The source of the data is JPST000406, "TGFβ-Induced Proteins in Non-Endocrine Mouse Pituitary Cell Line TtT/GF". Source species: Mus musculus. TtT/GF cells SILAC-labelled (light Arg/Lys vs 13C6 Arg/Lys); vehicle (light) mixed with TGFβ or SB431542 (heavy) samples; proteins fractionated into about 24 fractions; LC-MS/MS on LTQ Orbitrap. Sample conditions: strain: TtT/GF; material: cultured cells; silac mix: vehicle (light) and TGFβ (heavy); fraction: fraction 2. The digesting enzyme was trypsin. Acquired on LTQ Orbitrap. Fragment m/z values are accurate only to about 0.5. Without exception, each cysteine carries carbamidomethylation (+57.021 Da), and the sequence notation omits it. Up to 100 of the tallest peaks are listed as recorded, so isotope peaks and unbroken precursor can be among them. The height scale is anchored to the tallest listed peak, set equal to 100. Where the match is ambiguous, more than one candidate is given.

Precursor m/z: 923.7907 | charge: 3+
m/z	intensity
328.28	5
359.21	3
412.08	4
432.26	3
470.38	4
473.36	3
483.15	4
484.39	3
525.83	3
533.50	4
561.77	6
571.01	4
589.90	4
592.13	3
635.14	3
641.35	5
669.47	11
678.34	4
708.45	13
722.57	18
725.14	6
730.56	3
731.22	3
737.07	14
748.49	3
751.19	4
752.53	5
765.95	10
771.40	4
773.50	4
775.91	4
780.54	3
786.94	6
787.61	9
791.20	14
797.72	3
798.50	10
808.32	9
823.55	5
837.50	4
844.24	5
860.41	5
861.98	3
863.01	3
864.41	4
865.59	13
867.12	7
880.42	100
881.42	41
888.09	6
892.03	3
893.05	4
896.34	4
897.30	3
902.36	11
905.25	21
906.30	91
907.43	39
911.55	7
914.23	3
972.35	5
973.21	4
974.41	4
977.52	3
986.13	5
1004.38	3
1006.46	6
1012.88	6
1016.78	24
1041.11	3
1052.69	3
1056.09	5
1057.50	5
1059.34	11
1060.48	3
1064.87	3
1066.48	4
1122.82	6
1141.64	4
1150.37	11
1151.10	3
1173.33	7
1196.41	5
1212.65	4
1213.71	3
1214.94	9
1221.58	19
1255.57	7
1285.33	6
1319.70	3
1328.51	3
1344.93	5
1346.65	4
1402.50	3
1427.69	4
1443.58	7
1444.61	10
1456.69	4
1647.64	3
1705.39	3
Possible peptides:
1. LQVEPAVDTSGVQCYGPGIEGQGVFR[Label:13C(6)]: firm, 99%
Mods: a heavy SILAC label on R26
Theoretical neutral mass: 2768.3535 Da
Cleavages seen: 9 of 25
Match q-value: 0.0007
Source protein: Filamin-A (Flna, Q8BTM8)
Protein positions: 1247-1272
Organism: Mus musculus
Ion assignments:
* 328.28 = y2
* 669.47 = y6
* 798.50 = y7
* 911.55 = y8
* 787.61 = y14++
* 865.59 = y16++
* 1016.78 = y19++
* 1150.37 = y22++
* 1214.94 = y23++
* 470.38 = b4
* 1221.58 = b24++
* 780.54 = y7-H2O